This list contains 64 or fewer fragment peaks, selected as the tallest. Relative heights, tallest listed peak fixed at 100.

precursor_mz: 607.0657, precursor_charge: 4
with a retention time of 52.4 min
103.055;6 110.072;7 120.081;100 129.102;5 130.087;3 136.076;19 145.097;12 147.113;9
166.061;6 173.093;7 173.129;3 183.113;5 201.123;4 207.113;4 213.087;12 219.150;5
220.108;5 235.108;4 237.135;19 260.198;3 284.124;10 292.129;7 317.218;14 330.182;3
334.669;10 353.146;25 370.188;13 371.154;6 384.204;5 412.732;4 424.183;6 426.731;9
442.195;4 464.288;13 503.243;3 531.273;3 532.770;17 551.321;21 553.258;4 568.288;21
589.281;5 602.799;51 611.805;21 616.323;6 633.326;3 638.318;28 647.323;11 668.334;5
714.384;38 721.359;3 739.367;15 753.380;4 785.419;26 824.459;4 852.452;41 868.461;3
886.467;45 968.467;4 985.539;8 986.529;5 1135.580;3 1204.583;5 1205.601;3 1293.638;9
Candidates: {"VHFFHALPDASAFVTAYSFGIK": 0.50, "VHFFHALPDASAFVTAYSFGLK": 0.50}
Mass alone cannot separate the I and L versions.
Marked peaks, assuming the first: Imm-H 110.07, Imm-F 120.08, y(1)-H2O 129.10, y(1)-NH3 130.09, Imm-Y 136.08, int TA-CO 145.10, y(1) 147.11, int TA 173.09, int VT-CO 173.13, int VT-H2O 183.11, int VT 201.12, int AY-CO 207.11, int PD 213.09, int AY 235.11, b(2) 237.14, y(2) 260.20, int PDA 284.12, int SFG 292.13, y(3) 317.22, b(5)²⁺ 334.67, b(6)²⁺ 370.19, int PDAS 371.15, b(3) 384.20, b(7)²⁺ 426.73, int PDASA 442.20, y(4) 464.29, int FFHA 503.24, b(4) 531.27, b(9)²⁺ 532.77, y(5) 551.32, b(10)²⁺ 568.29, b(11)²⁺ 611.81, b(12)-H2O²⁺ 638.32, b(12)²⁺ 647.32, b(5) 668.33, y(6) 714.38, b(6)-H2O 721.36, b(6) 739.37, y(7) 785.42, a(7) 824.46, b(7) 852.45, y(8)-H2O 868.46, y(8) 886.47, y(9) 985.54, b(10) 1135.58, b(11)-H2O 1204.58, b(12) 1293.64

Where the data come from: The proteins had been digested by trypsin. Measured on Q Exactive.